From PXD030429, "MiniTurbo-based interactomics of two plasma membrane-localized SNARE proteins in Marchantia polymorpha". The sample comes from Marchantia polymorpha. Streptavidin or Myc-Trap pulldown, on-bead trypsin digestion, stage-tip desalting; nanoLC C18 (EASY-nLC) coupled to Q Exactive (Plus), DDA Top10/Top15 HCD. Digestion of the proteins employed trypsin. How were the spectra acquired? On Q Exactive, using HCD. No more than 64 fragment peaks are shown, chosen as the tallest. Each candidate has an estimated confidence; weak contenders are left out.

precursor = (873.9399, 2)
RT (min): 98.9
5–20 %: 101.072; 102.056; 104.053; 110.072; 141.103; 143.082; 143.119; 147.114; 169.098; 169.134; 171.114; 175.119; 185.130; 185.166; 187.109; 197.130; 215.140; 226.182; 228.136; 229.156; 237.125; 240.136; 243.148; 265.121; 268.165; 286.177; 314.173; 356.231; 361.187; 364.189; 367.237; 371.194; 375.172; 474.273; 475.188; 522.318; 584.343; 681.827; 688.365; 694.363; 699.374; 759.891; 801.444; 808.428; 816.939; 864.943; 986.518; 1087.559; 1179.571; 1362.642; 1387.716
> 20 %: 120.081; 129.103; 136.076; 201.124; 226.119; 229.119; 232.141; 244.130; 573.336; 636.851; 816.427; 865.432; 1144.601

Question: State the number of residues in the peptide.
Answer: The peptide is 16 residues long.

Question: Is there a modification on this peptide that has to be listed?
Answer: No, there is none to report.

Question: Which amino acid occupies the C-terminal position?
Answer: Arginine (R)

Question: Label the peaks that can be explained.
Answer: 175.119 y1; 232.141 y2; 361.187 y3; 474.273 y4; 573.336 y5; 688.365 y6; 801.444 y7; 986.518 y9; 1087.559 y10; 1144.601 y11; 636.851 y12++; 1387.716 y13; 694.363 y13++; 759.891 y14++; 816.427 y15++; 229.119 b2; 475.188 b4; 201.124 a2; 864.943 p-H2O++; 865.432 p-NH3++; 185.130 int. AL; 244.130 int. DK; 375.172 int. MDK; 102.056 immonium E; 104.053 immonium M

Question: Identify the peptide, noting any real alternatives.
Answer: DLMDKGTNALDVLEGR
Est. probability: 0.99
Not ruled out: none

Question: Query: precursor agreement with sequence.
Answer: The calculated value is m/z 873.9382, and the resulting error is +2.0 ppm.

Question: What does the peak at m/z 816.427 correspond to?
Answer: m/z 816.427 is assigned as y15++, that is, the last 15 residues (LMDKGTNALDVLEGR), charge 2+.